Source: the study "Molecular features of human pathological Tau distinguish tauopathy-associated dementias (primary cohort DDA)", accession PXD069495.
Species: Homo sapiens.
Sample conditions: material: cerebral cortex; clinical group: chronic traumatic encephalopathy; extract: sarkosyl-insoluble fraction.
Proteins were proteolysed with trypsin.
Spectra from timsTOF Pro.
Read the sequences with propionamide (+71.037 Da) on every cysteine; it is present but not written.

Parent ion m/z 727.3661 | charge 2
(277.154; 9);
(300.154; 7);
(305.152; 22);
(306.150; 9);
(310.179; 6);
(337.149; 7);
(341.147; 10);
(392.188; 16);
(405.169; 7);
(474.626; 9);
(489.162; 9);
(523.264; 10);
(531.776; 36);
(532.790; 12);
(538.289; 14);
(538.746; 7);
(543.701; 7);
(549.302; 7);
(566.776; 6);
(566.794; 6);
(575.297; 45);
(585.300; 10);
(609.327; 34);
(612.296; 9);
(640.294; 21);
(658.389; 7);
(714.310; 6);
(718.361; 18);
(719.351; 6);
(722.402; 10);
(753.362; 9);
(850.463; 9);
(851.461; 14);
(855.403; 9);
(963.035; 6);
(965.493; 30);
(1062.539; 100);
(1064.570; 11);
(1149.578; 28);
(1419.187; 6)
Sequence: [Formyl]-YISPDQLADLYK
Conf.: medium
Other contenders: none
Observed mass: 1452.718 Da
Peak assignments: 277.15: a2; 300.15: internal LAD; 305.15: b2; 310.18: y2; 341.15: internal PDQ; 392.19: b3; 523.26: y9-NH3^2+; 531.78: y9^2+; 538.29: y4; 566.78: y10-NH3^2+; 575.30: y10^2+; 609.33: y5; 640.29: internal PDQLAD; 714.31: b6-H2O; 718.36: p-H2O^2+; 722.40: y6; 850.46: y7; 965.49: y8; 1062.54: y9; 1149.58: y10